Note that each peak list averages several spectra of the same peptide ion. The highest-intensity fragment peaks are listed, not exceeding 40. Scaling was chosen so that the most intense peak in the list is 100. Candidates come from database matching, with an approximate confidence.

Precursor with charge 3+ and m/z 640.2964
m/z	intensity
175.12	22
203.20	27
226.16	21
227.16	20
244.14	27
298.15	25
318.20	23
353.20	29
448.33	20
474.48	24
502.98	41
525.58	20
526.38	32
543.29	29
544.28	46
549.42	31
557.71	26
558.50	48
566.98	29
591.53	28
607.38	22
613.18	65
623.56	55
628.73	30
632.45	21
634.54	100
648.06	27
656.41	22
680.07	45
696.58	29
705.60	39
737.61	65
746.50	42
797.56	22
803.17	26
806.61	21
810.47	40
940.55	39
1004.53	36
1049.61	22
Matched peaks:
634.54  prec-H2O+++
737.61  y13++
623.56  y11++
544.28  b5-NH3
680.07  y12++
502.98  y9++
810.47  y7
1004.53  y9
549.42  y5
543.29  b5-H2O
566.98  y10++
244.14  b2
803.17  y14++
298.15  b3-NH3
474.48  y8++
656.41  b6-H2O
175.12  y1
226.16  b2-H2O
448.33  y4
Interpretation: QDAMDLLQGHNM[Oxidation]TSVSR
Confidence in the match: 0.99
PTMs: oxidation on M12; Elemental formula: C76H127N25O29S2; Theoretical neutral mass: 1917.8673 Da; Share of listed intensity explained: 53%; Bonds covered: 12 of 16

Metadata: Organism(s): Zea mays. Fragmentation by HCD. Fragment masses are of low resolution, good to about 0.5 m/z.